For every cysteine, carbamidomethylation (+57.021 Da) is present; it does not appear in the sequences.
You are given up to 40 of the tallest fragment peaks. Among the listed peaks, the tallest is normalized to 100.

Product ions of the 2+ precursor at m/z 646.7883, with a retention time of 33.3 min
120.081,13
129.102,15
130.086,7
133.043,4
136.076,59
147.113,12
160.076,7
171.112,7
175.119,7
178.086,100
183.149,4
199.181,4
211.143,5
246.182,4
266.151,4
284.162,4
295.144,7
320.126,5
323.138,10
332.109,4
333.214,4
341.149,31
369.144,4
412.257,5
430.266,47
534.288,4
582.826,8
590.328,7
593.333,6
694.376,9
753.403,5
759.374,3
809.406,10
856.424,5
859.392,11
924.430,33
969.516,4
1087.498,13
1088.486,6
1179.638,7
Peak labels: y1 +K = 147.113 | y2 +V = 246.182 | y3 +S = 333.214 | y4 +P = 430.266 | y5 +Y = 593.333 | y6 +T = 694.376 | y7 +D = 809.406 | y8 +D = 924.430 | y9 +Y = 1087.498 | b2 +(+42.01)-YY = 369.144 | y1-H2O = 129.102 | y1-NH3 = 130.086 | y4-H2O = 412.257 | a1 = 178.086 | a2 = 341.149 | PSV-H2O internal = 266.151 | PSV internal = 284.162 | DDT internal = 332.109 | Y immonium = 136.076
Likeliest peptide: (+42.01)-YYDDTYPSVK, 0.85
Mass error: +0.9 ppm | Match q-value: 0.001 | Protein match: Coatomer subunit zeta-1 (COPZ1, P61923) | Position in protein: 30-39 | Protein's organism: Homo sapiens

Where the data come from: Sampled organism(s): Homo sapiens. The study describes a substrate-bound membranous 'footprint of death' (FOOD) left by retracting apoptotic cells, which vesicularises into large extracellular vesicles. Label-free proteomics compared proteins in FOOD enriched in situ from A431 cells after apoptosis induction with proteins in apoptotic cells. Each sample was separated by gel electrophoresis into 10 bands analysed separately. Conditions of this sample: strain: A431; treatment: BH3-mimetic cocktail (ABT-737 plus S63845); dose: 2.5 µM ABT-737, 0.5 µM S63845. The enzyme used for digestion was trypsin. Instrument: Orbitrap Eclipse; fragmentation: HCD.